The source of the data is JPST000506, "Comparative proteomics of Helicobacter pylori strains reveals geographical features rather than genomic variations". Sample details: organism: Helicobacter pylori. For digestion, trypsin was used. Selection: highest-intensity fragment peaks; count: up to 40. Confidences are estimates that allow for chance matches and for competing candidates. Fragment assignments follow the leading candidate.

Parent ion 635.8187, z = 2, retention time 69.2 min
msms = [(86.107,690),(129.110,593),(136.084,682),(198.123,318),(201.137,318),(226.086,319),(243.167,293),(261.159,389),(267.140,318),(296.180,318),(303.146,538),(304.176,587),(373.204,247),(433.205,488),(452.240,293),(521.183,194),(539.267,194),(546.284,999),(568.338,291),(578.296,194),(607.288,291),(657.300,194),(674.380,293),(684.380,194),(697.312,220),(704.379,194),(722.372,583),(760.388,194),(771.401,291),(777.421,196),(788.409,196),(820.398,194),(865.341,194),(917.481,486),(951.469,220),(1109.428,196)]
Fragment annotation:
ion	m/z
y3	433.205
y4	546.284
y5	674.380
y7	917.481
y6-NH3	771.401
Putative peptide: (pyro)-QEIENKIEER, 90%
Modifications: cyclisation to pyroglutamate on the N-terminus; Share of listed intensity explained: 21%; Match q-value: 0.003; From protein: Cysteine--tRNA ligase (cysS, P41259); Protein positions: 417-426; Organism: Helicobacter pylori; Neutral mass: 1269.623 Da; Order not shown by the fragments: Q1-I3, E4-N5, E8-R10